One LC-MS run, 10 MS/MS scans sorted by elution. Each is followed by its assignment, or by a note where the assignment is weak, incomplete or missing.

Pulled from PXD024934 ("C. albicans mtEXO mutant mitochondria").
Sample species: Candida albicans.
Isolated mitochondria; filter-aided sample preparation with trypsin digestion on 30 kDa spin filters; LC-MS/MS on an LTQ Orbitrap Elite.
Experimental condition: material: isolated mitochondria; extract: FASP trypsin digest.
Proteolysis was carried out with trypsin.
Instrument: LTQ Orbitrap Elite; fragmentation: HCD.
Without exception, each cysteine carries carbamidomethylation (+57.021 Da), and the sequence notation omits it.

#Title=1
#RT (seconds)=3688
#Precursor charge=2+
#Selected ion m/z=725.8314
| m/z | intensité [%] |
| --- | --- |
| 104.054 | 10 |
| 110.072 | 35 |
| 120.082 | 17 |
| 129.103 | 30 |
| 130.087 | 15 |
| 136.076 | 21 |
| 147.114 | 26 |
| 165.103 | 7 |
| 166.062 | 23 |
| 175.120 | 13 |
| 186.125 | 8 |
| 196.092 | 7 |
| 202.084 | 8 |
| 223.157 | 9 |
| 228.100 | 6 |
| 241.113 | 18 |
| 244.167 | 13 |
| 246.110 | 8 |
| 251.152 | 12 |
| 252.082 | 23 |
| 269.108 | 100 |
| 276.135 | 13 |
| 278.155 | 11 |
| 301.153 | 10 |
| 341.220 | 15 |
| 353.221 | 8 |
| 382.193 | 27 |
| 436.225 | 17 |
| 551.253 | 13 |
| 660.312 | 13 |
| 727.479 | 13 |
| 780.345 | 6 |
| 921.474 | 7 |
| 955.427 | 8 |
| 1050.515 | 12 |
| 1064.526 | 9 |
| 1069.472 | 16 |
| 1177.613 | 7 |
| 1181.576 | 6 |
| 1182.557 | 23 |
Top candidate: MHLNFQEN[+0.9840]GTMK
Confidence: 98%
Alternative assignments: -
Precursor error: +7.0 ppm; Residues whose order the peaks leave open: F5-E7, G9-T10
Peak assignments: 104.05 Imm-M, 110.07 Imm-H, 120.08 Imm-F, 129.10 y1-H2O, 130.09 y1-NH3, 147.11 y1, 223.16 internal HL-CO, 241.11 a2, 251.15 internal HL, 269.11 b2, 276.14 internal FQ, 278.16 y2, 382.19 b3, 436.23 y4, 551.25 y5, 660.31 y11^2, 955.43 y8, 1069.47 y9, 1182.56 y10

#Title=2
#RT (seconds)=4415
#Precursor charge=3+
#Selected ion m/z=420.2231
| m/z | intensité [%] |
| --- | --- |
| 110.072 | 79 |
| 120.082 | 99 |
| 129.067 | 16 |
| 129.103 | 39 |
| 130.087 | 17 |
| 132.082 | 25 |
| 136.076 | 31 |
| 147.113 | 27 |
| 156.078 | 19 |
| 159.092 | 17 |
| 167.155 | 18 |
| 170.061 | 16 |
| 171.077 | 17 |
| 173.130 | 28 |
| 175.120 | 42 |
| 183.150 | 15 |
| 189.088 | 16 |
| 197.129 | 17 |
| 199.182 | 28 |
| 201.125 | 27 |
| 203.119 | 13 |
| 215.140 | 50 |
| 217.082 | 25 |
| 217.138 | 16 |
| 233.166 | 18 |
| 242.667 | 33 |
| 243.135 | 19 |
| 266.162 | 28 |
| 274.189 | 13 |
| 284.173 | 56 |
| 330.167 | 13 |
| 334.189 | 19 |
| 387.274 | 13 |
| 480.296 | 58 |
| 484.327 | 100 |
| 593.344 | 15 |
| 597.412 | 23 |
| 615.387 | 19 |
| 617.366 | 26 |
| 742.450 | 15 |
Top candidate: TDLFDSVPVHK at M+1
Confidence: 99%
Alternative assignments: -
Residues whose order the peaks leave open: T1-D2, F4-V7, P8-V9
Peak assignments: 110.07 Imm-H, 120.08 Imm-F, 129.10 y1-H2O, 130.09 y1-NH3, 147.11 y1, 189.09 a2, 217.08 b2, 266.16 y2-H2O, 284.17 y2, 330.17 b3, 334.19 internal PVH, 480.30 y4

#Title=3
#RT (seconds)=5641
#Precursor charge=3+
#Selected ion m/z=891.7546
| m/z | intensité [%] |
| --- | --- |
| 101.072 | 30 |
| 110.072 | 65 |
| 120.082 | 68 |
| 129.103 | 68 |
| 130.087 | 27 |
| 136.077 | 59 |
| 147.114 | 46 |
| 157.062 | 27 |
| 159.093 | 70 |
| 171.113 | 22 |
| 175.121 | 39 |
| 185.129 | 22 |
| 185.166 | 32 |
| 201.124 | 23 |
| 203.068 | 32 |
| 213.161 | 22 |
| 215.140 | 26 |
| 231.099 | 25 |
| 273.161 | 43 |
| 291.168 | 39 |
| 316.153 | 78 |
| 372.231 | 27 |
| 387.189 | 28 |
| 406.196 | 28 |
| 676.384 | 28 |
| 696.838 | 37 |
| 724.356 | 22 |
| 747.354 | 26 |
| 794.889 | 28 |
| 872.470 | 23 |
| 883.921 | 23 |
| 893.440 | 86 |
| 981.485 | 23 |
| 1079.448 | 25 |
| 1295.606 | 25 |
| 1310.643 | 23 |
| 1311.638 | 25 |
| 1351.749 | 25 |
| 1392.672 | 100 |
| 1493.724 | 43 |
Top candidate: SDIASSAGENFVTPGQELDDTKFDK at M+2
Confidence: 75%
Alternative assignments: SDIASSAGEN[+0.9840]FVTPGQELDDTKFDK at M+1, 15%
The 1 Da shift has two readings: isotope or deamidation.
Peak assignments for the leading candidate: 101.07 Imm-Q, 120.08 Imm-F, 129.10 y1-H2O, 130.09 y1-NH3, 147.11 y1, 203.07 b2, 316.15 b3, 387.19 b4, 696.84 y12^2, 747.35 y13^2, 981.49 y8, 1079.45 b11, 1295.61 y11, 1392.67 y12, 1493.72 y13

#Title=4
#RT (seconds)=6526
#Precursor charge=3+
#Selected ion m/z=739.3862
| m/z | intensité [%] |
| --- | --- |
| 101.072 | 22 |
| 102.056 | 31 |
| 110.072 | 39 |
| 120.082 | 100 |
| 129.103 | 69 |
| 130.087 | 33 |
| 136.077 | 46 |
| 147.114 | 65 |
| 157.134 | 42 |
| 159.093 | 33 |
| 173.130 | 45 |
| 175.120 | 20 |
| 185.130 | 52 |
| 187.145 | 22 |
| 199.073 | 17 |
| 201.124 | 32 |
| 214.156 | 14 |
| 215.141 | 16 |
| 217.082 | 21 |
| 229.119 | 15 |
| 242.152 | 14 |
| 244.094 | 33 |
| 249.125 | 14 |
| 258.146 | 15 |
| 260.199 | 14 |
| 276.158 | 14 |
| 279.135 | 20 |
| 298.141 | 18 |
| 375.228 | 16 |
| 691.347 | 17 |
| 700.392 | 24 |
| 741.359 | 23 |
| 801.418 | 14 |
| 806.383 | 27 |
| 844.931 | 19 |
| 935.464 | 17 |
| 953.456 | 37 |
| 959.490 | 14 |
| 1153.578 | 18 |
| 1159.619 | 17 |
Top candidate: LAENVSSN[+0.9840]GPSFHVSSIDLLK at M+1
Confidence: 70%
Alternative assignments: anything else, 30%
Peak assignments: 102.06 Imm-E, 110.07 Imm-H, 120.08 Imm-F, 129.10 y1-H2O, 130.09 y1-NH3, 147.11 y1, 157.13 a2, 185.13 b2, 187.15 y3^2, 260.20 y2, 700.39 y13^2, 801.42 y15^2, 844.93 y16^2

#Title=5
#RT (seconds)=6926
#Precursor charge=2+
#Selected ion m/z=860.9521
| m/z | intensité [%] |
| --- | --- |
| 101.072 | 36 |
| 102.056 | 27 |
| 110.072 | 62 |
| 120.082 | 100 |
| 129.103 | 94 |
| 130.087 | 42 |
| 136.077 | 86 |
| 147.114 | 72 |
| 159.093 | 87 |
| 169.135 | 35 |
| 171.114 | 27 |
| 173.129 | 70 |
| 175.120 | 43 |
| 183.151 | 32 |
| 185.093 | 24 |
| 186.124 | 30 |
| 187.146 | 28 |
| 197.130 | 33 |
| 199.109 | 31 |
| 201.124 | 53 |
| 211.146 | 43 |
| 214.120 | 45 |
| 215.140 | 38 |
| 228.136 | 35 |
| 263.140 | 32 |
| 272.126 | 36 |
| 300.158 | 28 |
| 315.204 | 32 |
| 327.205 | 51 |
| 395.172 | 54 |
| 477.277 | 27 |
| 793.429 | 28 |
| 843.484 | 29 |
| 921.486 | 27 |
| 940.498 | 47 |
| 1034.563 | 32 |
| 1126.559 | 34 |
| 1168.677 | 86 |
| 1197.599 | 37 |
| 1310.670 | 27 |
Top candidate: SLDPTTALQNANSFIK at M+1
Confidence: 85%
Alternative assignments: anything else, 15%
Residues whose order the peaks leave open: S1-L2, D3-A7, N10-I15
Peak assignments: 101.07 Imm-Q, 120.08 Imm-F, 129.10 y1-H2O, 130.09 y1-NH3, 147.11 y1, 173.13 a2, 201.12 b2, 300.16 internal PTT, 477.28 y4-NH3, 793.43 y7, 921.49 y8, 1034.56 y9

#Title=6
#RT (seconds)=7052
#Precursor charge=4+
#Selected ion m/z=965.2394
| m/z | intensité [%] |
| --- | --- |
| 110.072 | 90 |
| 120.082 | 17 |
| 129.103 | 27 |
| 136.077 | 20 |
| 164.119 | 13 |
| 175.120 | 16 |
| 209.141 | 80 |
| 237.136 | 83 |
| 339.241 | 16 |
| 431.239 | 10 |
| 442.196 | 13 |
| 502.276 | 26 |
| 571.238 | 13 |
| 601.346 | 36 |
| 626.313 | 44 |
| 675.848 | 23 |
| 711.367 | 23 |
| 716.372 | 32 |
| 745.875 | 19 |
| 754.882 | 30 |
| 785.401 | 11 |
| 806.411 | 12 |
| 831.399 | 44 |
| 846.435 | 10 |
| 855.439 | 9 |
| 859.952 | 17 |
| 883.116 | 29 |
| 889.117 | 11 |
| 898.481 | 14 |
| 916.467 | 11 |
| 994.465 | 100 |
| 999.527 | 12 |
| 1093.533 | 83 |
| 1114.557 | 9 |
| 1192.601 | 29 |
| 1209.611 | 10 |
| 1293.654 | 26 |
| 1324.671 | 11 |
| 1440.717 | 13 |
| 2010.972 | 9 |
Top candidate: HVGTGGYLLTHDVASPLKPTNEEFTVVYDDVAQQR at M+1
Confidence: 85%
Alternative assignments: HVGTGGYLLTHDVASPLKPTN[+0.9840]EEFTVVYDDVAQQR, 10%
The 1 Da shift has two readings: isotope or deamidation.
Residues whose order the peaks leave open: H1-V2, G3-L8, H11-D12, P16-L17, K18-E23
Peak assignments for the leading candidate: 110.07 Imm-H, 120.08 Imm-F, 136.08 Imm-Y, 175.12 y1, 209.14 a2, 237.14 b2, 339.24 internal PLK, 431.24 y3, 442.20 internal PTNE, 502.28 y4, 571.24 internal PTNEE, 601.35 y5, 626.31 b12^2, 675.85 b13^2, 711.37 b14^2, 716.37 y6, 745.88 b15-H2O^2, 754.88 b15^2, 785.40 b8, 806.41 b23^3, 831.40 y7, 855.44 b24^3, 859.95 b17^2, 889.12 b25^3, 898.48 b9, 994.47 y8, 999.53 b10, 1093.53 y9, 1192.60 y10, 1209.61 y21-H2O^2, 1293.65 y11, 1324.67 b25-NH3^2, 1440.72 y12

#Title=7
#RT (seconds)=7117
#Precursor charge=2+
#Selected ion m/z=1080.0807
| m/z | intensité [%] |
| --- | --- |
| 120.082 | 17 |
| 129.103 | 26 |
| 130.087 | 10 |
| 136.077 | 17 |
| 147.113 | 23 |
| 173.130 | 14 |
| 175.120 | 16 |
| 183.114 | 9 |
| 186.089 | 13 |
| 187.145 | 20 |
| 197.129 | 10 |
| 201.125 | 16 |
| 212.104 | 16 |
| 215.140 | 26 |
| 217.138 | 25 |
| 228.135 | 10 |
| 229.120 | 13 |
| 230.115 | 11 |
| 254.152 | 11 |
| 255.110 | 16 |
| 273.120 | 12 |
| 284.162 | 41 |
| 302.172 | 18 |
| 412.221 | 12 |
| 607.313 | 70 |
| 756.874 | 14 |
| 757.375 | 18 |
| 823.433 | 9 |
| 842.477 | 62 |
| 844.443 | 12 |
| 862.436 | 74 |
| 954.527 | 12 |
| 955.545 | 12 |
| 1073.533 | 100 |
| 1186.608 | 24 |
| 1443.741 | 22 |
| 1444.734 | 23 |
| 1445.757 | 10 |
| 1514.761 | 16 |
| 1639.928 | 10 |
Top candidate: TLSLTQAGSIIPNPGTPESFK at M+1
Confidence: 90%
Alternative assignments: -
Residues whose order the peaks leave open: T1-L2, L4-A7, G8-I10, P12-N13, P14-T16, P17-F20
Peak assignments: 120.08 Imm-F, 129.10 y1-H2O, 130.09 y1-NH3, 147.11 y1, 173.13 internal LS-CO, 183.11 internal LS-H2O, 187.15 a2, 197.13 b2-H2O, 201.13 internal LS, 212.10 internal PN, 215.14 b2, 230.12 internal TQ, 284.16 b3-H2O, 302.17 b3, 607.31 y5, 862.44 y8, 954.53 b10-H2O, 1073.53 y10, 1186.61 y11, 1443.74 y14, 1444.73 y14 iso1

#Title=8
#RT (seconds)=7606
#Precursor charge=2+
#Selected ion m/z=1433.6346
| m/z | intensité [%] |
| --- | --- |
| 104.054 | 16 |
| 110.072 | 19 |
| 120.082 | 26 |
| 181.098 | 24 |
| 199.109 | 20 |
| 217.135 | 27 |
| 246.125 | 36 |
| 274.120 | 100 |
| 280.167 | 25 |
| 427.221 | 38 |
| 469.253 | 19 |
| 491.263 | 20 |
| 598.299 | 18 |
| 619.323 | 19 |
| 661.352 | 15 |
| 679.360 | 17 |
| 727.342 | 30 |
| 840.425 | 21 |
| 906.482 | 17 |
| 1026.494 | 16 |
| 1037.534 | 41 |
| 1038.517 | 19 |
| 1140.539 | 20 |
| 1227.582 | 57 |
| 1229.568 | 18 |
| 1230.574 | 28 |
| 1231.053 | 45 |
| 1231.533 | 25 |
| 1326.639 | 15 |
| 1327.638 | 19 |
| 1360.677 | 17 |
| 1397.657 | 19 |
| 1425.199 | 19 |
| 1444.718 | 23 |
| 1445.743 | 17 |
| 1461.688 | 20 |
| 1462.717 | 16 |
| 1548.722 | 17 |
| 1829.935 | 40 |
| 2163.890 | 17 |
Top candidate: SWMPTVEYDDDQAVSNWIEENHAK at M+2
Confidence: 60%
Alternative assignments: SWMPTVEYDDDQ[+0.9840]AVSNWIEENHAK at M+1, 25%
The 1 Da shift has two readings: isotope or deamidation.
Peak assignments for the leading candidate: 104.05 Imm-M, 110.07 Imm-H, 181.10 internal PT-H2O, 199.11 internal PT, 246.13 a2, 274.12 b2, 427.22 internal PTVE, 469.25 y4, 598.30 y5, 727.34 y6, 840.43 y7, 1026.49 y8, 1140.54 y9, 1227.58 y10, 1230.57 y21^2, 1326.64 y11, 1327.64 y11 iso1

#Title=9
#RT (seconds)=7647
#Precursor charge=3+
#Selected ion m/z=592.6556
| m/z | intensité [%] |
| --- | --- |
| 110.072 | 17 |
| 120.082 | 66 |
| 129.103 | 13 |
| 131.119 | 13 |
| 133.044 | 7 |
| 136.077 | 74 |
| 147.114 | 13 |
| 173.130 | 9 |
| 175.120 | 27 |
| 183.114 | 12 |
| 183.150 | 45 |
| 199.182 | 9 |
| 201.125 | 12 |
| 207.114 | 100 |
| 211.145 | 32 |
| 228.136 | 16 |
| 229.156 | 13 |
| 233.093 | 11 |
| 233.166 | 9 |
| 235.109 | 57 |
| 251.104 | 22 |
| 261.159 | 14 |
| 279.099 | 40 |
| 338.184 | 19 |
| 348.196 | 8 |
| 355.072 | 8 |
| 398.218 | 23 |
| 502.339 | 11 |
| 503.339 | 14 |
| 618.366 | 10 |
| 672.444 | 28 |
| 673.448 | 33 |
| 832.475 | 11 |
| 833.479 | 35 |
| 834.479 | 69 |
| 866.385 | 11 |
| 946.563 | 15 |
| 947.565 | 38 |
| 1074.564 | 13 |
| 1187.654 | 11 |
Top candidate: YDVPILSTDFLIHNK at M+1
Confidence: 90%
Alternative assignments: -
Residues whose order the peaks leave open: Y1-D2, V3-I5, S7-I12
Peak assignments: 110.07 Imm-H, 120.08 Imm-F, 129.10 y1-H2O, 136.08 Imm-Y, 147.11 y1, 251.10 a2, 261.16 y2, 279.10 b2, 398.22 y3, 1074.56 y9, 1187.65 y10

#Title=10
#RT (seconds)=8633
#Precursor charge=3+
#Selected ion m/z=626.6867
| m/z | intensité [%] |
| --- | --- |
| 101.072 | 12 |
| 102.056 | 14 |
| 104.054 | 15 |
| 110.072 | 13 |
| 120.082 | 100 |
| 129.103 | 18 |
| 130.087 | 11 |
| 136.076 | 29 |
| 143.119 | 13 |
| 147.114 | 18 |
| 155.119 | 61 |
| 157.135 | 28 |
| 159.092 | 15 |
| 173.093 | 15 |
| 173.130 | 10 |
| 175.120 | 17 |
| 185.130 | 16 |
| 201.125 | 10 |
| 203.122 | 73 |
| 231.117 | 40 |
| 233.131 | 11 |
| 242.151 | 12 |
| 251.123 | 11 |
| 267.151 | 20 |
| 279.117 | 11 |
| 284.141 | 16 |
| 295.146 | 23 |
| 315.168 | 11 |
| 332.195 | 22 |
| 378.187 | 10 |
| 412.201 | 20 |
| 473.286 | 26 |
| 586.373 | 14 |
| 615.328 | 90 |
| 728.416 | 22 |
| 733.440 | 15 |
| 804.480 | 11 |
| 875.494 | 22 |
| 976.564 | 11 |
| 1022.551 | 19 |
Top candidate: GASLAAGIPYTAAFLAINR at M+1
Confidence: 90%
Alternative assignments: -
Residues whose order the peaks leave open: G1-Y10, T11-A12, A16-N18
Peak assignments: 101.07 a2, 120.08 Imm-F, 136.08 Imm-Y, 175.12 y1, 242.15 internal AGI, 473.29 y4, 586.37 y5, 733.44 y6, 804.48 y7, 976.56 y9